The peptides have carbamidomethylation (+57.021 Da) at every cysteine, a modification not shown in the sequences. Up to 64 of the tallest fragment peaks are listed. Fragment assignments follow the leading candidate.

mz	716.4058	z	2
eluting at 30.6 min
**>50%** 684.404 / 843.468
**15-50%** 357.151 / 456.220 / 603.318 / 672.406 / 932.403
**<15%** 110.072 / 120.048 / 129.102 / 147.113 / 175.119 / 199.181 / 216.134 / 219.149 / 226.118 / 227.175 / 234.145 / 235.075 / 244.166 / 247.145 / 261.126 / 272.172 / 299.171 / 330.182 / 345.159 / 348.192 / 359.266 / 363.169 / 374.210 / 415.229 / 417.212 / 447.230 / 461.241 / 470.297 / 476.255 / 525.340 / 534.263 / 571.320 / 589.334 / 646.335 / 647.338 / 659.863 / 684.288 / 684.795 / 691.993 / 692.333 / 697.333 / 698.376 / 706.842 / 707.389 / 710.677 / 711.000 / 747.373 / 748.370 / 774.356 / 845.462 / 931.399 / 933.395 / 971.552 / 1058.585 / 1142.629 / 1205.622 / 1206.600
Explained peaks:
175.119,y1 +R
447.230,y5
534.263,y6 +S
647.338,y7 +L
843.468,y9 +PV
971.552,y10 +K
1058.585,y11 +S
1205.622,y12 +M[Oxidation]
603.318,y12(2+)
659.863,y13(2+) +L
227.175,b2 +IL
374.210,b3 +M[Oxidation]
461.241,b4 +S
589.334,b5 +K
525.340,b5-64
571.320,b5-18
199.181,a2
684.404,precursor-64(2+)
707.389,precursor-18(2+)
345.159,M[Oxidation]SK-18 internal
363.169,M[Oxidation]SK internal
476.255,LM[Oxidation]SK internal
Proposed sequence: ILM[Oxidation]SKPVLSGGTGR
Est. probability: 0.99
Chemical formula: C61H110N18O19S | Precursor error: +3.8 ppm | Bonds covered: 9 of 13 | From protein: MYND-type zinc finger-containing chromatin reader ZMYND8 (ZMYND8, Q9ULU4) | Precursor neutral mass: 1430.797 Da | Residues whose order the peaks leave open: P6-V7, G10-G13

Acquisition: Organism: Homo sapiens. Sample conditions: strain: U2OS; treatment: hydroxyurea; time: 24 h; extract: His10-SUMO-2 conjugate purification (denaturing). The protease here was trypsin. The fragments were produced by HCD.